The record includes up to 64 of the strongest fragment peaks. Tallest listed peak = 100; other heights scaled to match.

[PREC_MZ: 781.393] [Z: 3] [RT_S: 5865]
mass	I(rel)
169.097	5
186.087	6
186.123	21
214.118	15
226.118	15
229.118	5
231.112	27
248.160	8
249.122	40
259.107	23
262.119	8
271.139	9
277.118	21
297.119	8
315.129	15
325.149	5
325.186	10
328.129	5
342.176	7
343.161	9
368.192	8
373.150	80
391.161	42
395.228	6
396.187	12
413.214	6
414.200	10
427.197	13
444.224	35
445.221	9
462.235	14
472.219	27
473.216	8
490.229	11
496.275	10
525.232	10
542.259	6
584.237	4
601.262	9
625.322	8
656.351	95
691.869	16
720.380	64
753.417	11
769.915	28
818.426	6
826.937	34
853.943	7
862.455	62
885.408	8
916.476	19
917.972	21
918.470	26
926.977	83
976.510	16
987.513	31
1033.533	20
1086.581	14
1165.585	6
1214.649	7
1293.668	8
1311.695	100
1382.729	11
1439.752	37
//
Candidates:
1. EFNVEANVGAPQVAYKETFTK	99%
Elemental formula: C106H160N26O34
Monoisotopic mass: 2341.1590 Da
Matched intensity: 88%
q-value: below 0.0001
Observed mass: 2341.157 Da
Order taken from the database: E1-F2, T20-K21
Peak identities: {"248.16": "y2", "395.23": "y3", "496.28": "y4", "625.32": "y5", "753.42": "y6", "916.48": "y7", "987.51": "y8", "1086.58": "y9", "1214.65": "y10", "1311.70": "y11", "656.35": "y11^2", "1382.73": "y12", "691.87": "y12^2", "1439.75": "y13", "720.38": "y13^2", "769.92": "y14^2", "826.94": "y15^2", "862.46": "y16^2", "926.98": "y17^2", "976.51": "y18^2", "1033.53": "y19^2", "277.12": "b2", "391.16": "b3", "490.23": "b4", "818.43": "y15-NH3^2", "853.94": "y16-NH3^2", "917.97": "y17-H2O^2", "918.47": "y17-NH3^2", "259.11": "b2-H2O", "373.15": "b3-H2O", "472.22": "b4-H2O", "601.26": "b5-H2O", "885.41": "b8-H2O", "249.12": "a2", "462.24": "a4", "169.10": "internal AP", "186.09": "internal AN", "186.12": "internal NV-CO", "214.12": "internal NV", "226.12": "internal PQ", "229.12": "internal VE", "262.12": "internal FN", "271.14": "internal NVG", "297.12": "internal EAN-H2O", "315.13": "internal EAN", "325.15": "internal NVE-H2O", "325.19": "internal PQV", "342.18": "internal ANVG", "343.16": "internal NVE", "414.20": "internal NVEA"}

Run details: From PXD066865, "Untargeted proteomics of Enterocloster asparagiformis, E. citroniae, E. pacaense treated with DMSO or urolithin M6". Sample details: material: cell lysate; treatment: vehicle (DMSO); time: 4 h. The protease here was trypsin. Spectra were acquired on Orbitrap Fusion.